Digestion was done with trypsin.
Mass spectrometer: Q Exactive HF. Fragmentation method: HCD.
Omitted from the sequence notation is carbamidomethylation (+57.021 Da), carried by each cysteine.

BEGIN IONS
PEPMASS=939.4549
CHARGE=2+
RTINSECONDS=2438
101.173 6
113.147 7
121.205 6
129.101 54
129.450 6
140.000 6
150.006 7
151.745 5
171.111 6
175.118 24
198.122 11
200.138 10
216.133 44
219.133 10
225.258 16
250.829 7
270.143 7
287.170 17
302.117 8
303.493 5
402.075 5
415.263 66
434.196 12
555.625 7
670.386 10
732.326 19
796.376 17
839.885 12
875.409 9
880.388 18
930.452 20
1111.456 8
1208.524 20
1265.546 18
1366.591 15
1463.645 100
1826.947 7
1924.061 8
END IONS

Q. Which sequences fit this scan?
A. {"KASKPTGPSGSPWYGSDR": "90%"}

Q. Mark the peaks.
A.
- y1, 175.118
- internal SK-18, 198.122
- b2, 200.138
- internal SK, 216.133
- b3-17, 270.143
- b3, 287.170
- b4, 415.263
- y4, 434.196
- b7, 670.386
- y14^2, 732.326
- y15^2, 796.376
- y16^2, 839.885
- y17^2, 875.409
- y7, 880.388
- parent-18^2, 930.452
- y11, 1208.524
- y12, 1265.546
- y13, 1366.591
- y14, 1463.645